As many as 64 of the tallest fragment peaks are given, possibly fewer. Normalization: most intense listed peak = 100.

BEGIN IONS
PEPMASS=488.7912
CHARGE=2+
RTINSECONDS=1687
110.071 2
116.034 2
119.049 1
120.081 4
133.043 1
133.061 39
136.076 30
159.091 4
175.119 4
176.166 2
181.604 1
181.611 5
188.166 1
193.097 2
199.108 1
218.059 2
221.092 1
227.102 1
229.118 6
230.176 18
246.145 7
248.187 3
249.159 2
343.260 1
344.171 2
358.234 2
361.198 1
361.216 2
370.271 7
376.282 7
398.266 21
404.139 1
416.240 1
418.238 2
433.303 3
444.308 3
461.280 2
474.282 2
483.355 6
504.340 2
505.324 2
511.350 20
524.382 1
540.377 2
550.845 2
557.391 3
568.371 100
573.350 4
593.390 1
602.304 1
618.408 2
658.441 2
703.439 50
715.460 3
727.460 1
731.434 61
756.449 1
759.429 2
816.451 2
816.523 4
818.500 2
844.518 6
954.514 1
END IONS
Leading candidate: (tmt)-PALGYLN
Chance of being right: 90%
Close rivals: -
Modified residues: a TMT 6/10/11-plex tag on the N-terminus | Elemental formula: C43[13C]4H74N9[15N]O12 | Mass error: +8.8 ppm | Matched intensity: 77% | Backbone bonds with an ion: 5 of 6 | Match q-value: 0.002 | Protein: Small ribosomal subunit protein uS7 (rpsG, P02359) | Residues: 173-179 | Neutral mass: 975.568 Da | Specificity: one end was not made by the enzyme
Assignments:
116.03: y1-NH3
133.06: y1
136.08: Y immonium
193.10: internal GY-CO
221.09: internal GY
229.12: y2-NH3
246.15: y2
370.27: a2
398.27: b2
483.36: a3
511.35: b3
540.38: a4
568.37: b4
703.44: a5
731.43: b5
816.52: a6
844.52: b6

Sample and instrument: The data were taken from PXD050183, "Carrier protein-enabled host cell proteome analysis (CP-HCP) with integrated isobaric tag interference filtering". Organism: Escherichia coli. Sample conditions: strain: DH5-alpha; material: cell lysate digest; medium: LB broth. Proteins were subjected to digestion with trypsin. Peptides were fragmented with HCD and the spectra were recorded on Orbitrap Fusion.